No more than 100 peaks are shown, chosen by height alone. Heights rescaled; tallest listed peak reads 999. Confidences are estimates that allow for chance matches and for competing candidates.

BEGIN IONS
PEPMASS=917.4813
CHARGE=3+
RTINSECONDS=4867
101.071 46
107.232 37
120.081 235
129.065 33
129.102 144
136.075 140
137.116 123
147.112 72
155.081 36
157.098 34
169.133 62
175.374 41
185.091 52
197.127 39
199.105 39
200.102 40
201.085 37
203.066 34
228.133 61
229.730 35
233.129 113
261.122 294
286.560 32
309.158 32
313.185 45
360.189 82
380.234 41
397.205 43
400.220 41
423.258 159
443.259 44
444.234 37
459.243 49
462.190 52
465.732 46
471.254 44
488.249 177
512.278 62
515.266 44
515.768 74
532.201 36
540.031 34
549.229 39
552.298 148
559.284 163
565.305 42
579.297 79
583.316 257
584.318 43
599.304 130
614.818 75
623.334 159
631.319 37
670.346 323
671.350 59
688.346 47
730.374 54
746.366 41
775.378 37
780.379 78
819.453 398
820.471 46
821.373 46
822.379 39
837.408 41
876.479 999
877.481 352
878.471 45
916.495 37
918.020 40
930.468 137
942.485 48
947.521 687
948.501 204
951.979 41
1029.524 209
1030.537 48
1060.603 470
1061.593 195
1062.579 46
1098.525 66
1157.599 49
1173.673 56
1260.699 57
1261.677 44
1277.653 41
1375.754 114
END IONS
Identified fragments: 147.112: y1 +K | 423.258: y3 +YL | 552.298: y4 +E | 623.334: y5 +A | 819.453: y7 +PV | 876.479: y8 +G | 947.521: y9 +A | 1060.603: y10 +L | 1173.673: y11 +L | 1260.699: y12 +S | 1375.754: y13 +D | 185.091: b2 +SP | 400.220: b4 +SK | 471.254: b5 +A | 599.304: b7 +GA | 670.346: b8 +A | 930.468: b10 +PY | 465.732: b10^2 | 1029.524: b11 +V | 515.266: b11^2 | 1157.599: b12 +Q | 579.297: b12^2 | 614.818: b13^2 +A | 688.346: b14^2 +F | 129.102: y1-H2O | 780.379: b16-H2O^2 | 837.408: b17-NH3^2 | 157.098: a2 | 443.259: a5 | 129.065: int AG | 155.081: int GP | 169.133: int PV-CO | 197.127: int PV | 200.102: int QA | 201.085: int AE | 203.066: int DS | 228.133: int VQ | 233.129: int PY-CO | 261.122: int PY | 313.185: int PSK | 360.189: int PYV | 397.205: int PVAE | 488.249: int PYVQ | 512.278: int PSKAGA | 559.284: int PYVQA | 101.071: imm(Q) | 120.081: imm(F) | 136.075: imm(Y) | 671.350: b8 13C | 877.481: y8 13C
Possible identities:
1. SPSKAGAAPYVQAFDSLLAGPVAEYLK [near certain]
Mods: none; Molecular formula: C127H196N30O38; Calculated monoisotopic mass: 2749.4327 Da; Precursor mass error: -3.9 ppm; Order taken from the database: S1-P2, S3-K4, G6-A7, P9-Y10, P21-V22, Y25-L26

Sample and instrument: The sample derives from Homo sapiens. Sample details: material: cell lysate; method: SILAC, Q Exactive; silac pair: MCF-10A vs MCF-7. Ion dissociation was performed by HCD.